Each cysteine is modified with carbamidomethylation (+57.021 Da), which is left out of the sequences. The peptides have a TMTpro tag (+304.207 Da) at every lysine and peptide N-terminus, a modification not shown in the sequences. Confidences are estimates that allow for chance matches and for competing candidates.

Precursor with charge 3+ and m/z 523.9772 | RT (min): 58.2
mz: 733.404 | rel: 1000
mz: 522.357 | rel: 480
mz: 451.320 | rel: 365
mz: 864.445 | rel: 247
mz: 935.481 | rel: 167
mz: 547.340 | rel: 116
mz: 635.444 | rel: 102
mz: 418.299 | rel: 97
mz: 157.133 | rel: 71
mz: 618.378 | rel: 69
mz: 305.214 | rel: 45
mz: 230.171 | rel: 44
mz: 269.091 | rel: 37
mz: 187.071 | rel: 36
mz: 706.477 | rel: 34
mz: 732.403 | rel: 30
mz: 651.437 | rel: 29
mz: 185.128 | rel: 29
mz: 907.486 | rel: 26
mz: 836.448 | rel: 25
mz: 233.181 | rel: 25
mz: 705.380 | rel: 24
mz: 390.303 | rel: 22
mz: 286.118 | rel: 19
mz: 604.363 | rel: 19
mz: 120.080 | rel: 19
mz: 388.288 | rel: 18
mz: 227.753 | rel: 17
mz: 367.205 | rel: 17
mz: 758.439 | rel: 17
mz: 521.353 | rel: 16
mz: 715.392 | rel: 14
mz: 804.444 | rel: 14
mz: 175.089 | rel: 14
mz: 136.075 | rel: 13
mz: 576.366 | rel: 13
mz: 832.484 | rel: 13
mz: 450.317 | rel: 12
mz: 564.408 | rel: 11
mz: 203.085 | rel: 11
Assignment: LEADMALAK
Confidence in the match: very high, 99%
Alternatives: n/a
Explained intensity: 88% | Backbone bonds with an ion: 8 of 8 | Precursor neutral mass: 1568.910 Da
Peak identities: AL-CO internal at 157.133, MA-CO internal at 175.089, AL internal at 185.128, AD internal at 187.071, MA internal at 203.085, cleaved tag at 305.214, a1 at 390.303, b1 at 418.299, y1 at 451.320, y2 at 522.357, b2 at 547.340, b3 at 618.378, y3 at 635.444, y4 at 706.477, b4-H2O at 715.392, b4 at 733.404, a5 at 836.448, b5 at 864.445, a6 at 907.486, b6 at 935.481

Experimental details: Species sampled: Homo sapiens. The sample: material: cells. Protease used: trypsin. The fragments were produced by HCD.